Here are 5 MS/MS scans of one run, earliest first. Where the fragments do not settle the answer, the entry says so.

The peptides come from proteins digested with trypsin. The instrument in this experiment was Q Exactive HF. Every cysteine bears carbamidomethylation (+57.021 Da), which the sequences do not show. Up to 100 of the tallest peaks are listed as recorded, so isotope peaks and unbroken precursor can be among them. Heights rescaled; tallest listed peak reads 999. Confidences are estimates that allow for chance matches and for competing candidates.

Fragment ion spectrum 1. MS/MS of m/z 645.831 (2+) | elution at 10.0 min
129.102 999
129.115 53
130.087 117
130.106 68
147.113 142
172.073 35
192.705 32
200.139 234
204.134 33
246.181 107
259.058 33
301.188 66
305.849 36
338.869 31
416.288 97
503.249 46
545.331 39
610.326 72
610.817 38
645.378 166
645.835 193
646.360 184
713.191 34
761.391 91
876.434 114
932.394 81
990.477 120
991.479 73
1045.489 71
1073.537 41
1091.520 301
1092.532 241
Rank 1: no reliable match

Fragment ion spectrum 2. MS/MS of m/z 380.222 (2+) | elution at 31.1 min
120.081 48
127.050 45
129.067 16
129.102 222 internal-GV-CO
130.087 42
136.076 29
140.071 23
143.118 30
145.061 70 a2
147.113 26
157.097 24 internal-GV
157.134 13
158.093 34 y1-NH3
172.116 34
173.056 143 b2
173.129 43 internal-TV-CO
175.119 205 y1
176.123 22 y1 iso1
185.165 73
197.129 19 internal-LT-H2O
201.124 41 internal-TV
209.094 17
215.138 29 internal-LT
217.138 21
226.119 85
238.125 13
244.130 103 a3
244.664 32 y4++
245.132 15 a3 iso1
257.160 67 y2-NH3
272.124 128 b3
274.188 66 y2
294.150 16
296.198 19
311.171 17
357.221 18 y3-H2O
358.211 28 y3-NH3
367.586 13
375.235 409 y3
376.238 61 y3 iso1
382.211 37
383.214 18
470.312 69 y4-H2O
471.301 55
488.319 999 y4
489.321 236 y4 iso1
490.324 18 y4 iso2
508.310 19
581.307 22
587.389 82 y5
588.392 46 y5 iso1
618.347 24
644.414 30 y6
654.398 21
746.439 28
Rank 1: DGVLTVR
How sure: 0.95

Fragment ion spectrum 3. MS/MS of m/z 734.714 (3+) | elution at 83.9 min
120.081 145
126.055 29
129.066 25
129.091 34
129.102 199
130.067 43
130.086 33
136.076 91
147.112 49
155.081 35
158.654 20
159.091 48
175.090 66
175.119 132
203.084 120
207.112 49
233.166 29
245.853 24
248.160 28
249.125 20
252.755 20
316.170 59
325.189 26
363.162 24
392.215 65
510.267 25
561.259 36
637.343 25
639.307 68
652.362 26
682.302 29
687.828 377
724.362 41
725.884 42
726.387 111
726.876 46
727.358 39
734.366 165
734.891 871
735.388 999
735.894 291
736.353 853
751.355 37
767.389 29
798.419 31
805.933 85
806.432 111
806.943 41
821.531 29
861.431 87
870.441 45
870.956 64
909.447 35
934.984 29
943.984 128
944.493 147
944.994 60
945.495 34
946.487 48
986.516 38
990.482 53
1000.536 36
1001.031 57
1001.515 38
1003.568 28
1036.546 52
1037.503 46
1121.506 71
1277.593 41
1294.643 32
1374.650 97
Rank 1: unknown

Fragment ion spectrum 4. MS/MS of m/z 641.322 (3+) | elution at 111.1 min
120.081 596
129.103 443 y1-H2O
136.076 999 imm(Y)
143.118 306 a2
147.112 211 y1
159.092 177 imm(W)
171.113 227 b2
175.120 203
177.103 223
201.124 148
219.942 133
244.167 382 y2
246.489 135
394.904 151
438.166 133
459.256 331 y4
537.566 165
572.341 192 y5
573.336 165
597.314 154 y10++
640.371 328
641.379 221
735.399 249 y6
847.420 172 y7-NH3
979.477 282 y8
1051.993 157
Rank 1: GITWGPDTLDEYLTNPK via the M+2 peak
How sure: 0.99

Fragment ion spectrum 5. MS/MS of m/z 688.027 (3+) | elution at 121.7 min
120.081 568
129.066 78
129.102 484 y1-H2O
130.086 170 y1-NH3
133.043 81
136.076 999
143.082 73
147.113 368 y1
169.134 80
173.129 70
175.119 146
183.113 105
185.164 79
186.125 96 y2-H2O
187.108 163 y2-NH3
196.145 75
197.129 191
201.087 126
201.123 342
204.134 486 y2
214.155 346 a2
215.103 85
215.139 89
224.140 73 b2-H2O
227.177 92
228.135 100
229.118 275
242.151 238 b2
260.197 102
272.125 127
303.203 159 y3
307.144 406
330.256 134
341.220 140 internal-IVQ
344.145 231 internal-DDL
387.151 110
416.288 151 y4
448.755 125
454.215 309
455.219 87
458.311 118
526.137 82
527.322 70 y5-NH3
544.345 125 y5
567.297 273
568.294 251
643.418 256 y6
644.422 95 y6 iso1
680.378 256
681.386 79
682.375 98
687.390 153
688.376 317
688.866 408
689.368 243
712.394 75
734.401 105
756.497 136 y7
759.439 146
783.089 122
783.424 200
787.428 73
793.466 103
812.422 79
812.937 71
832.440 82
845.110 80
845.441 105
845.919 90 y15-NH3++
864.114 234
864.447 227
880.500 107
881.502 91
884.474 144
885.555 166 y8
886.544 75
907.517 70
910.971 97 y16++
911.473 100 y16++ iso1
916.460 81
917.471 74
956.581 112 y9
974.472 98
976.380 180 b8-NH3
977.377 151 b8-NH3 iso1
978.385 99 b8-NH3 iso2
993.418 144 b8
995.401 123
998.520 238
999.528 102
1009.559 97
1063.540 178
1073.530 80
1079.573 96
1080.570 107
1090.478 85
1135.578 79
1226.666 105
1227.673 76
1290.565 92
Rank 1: QILQEEDDLAEIVQLVGK with a sodium ion in place of a proton (+21.982 Da); the site is not settled
How sure: 0.90